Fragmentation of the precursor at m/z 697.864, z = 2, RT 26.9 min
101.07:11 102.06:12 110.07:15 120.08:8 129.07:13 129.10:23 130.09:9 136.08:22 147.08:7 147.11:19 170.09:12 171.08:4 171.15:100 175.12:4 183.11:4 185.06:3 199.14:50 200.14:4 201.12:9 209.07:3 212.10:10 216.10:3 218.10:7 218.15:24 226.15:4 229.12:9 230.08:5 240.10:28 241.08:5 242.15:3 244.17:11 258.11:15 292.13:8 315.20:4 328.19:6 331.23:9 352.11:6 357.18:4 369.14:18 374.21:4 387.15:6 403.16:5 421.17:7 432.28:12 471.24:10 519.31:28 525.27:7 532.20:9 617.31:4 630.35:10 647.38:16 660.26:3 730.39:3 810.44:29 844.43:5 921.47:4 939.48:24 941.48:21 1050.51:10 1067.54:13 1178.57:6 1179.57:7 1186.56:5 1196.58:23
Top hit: VVEQEYQSTIAK
Estimated confidence: almost certain, 99%
Modifications: none; Elemental formula: C61H99N15O22; Calculated mass: 1393.7089 Da; Intensity explained: 75%; Backbone bonds with an ion: 10 of 11
Explained peaks: 147.11 (y1), 218.15 (y2), 331.23 (y3), 432.28 (y4), 519.31 (y5), 647.38 (y6), 810.44 (y7), 939.48 (y8), 1067.54 (y9), 1196.58 (y10), 199.14 (b2), 328.19 (b3), 129.10 (y1-H2O), 130.09 (y1-NH3), 200.14 (y2-H2O), 201.12 (y2-NH3), 630.35 (y6-NH3), 921.47 (y8-H2O), 1050.51 (y9-NH3), 525.27 (y9-H2O^2), 1178.57 (y10-H2O), 171.15 (a2), 216.10 (int QS), 229.12 (int VE), 240.10 (int EQ-H2O), 258.11 (int EQ), 292.13 (int YQ), 357.18 (int VEQ), 369.14 (int EQE-H2O), 387.15 (int EQE), 403.16 (int QEY-H2O), 421.17 (int QEY), 101.07 (imm Q), 102.06 (imm E), 136.08 (imm Y), 1179.57 (y10-H2O iso1)

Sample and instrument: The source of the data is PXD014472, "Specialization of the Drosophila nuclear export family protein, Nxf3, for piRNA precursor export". The sample material stems from Drosophila melanogaster. Conditions of this sample: strain: w1118; material: ovary; genotype: wild type (control); time: 3-5 days old; treatment: Nxf3 immunoprecipitation; extract: anti-Nxf3 immunoprecipitate, on-bead trypsin digest. Proteins were proteolysed with trypsin. MS2 spectra: HCD, acquired on Q Exactive HF.